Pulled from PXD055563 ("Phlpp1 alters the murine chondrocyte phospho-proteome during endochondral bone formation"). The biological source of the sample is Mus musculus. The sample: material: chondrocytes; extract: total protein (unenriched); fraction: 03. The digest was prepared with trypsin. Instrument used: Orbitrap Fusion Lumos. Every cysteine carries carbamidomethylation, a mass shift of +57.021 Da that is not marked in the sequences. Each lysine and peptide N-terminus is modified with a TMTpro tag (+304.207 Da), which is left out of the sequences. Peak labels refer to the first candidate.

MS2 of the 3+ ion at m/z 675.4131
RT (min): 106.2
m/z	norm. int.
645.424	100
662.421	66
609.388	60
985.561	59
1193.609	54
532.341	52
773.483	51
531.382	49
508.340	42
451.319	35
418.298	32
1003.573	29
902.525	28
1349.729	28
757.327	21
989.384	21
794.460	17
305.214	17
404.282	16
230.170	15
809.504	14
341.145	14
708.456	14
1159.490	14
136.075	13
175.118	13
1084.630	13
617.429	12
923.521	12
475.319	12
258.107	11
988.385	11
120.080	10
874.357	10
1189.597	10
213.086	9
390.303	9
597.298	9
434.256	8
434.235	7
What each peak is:
y1 +K	451.319
y2 +G	508.340
y3 +T	609.388
y4 +V	708.456
y5 +T	809.504
b1 +V	404.282
b2 +A	475.319
b3 +G	532.341
b4 +I	645.424
b5 +Q	773.483
b6 +E	902.525
b7 +T	1003.573
b7-H2O	985.561
b8-H2O	1084.630
a4	617.429
internal QE	258.107
whole tag	305.214
Best hit: VAGIQETVLTVTGK
Confidence: confident
Mods: only the fixed ones | Formula: C78[13C]14H160N18[15N]4O27 | Bonds covered: 12 of 13 | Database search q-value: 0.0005 | Protein: Supervillin (Svil, Q8K4L3) | Species: Mus musculus | Observed mass: 2023.217 Da
Probably mixed in: LLMMAGIDDCYTSAR, 3+, precursor 674.33. Ions: y1 175.118, y4 434.235, b2 531.382, y5 597.298, b3 662.421, y6 757.327